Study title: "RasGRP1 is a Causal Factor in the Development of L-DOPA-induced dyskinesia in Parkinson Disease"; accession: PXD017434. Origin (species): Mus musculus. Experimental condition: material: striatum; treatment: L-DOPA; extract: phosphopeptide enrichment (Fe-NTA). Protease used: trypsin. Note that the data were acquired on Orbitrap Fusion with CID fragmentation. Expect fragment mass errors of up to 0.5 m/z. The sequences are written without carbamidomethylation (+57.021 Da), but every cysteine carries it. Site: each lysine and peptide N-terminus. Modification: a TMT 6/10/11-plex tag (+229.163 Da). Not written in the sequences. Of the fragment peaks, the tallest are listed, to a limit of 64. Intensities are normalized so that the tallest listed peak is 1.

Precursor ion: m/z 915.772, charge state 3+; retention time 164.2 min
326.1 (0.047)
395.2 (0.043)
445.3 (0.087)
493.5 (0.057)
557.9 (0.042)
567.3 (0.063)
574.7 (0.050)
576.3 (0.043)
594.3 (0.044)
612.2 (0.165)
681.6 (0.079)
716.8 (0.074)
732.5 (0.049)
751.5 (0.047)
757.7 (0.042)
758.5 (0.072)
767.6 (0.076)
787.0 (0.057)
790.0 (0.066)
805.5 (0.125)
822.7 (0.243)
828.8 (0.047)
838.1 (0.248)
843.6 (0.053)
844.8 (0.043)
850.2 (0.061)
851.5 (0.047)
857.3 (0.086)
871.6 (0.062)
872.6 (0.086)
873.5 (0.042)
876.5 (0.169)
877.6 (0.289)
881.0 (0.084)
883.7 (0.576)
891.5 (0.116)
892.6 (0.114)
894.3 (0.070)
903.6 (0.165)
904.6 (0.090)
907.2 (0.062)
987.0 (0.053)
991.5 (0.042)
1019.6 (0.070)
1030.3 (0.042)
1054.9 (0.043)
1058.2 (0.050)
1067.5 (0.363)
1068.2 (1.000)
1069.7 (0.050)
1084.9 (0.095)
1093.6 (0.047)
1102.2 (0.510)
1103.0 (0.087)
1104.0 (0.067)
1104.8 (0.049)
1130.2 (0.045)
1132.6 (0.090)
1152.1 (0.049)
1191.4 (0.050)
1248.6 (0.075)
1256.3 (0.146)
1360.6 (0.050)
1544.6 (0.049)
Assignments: 445.3 = y4, 594.3 = y5-H2O, 612.2 = y5, 822.7 = b13-H2O++, 871.6 = y6-H3PO4, 872.6 = y14-H3PO4++, 876.5 = a6, 1019.6 = b7, 1067.5 = b15++, 1102.2 = b16-H3PO4++, 1132.6 = b8, 1152.1 = y19-H3PO4++, 1256.3 = b18++
Suggested sequence: DSLEETDIDIATEDKS(ph)PIDT
Reliability: very likely
Modified residues: phosphorylation on S16
Chemical formula: C107[13C]8H188N23[15N]2O49P
Intensity explained: 29%
Protein match: Phosphodiesterase (Pde4b, B1AWC9)
Position in protein: 717-736
Taxon: Mus musculus
Residues whose order the peaks leave open: D1-D7, D9-K15, P17-I18, D19-T20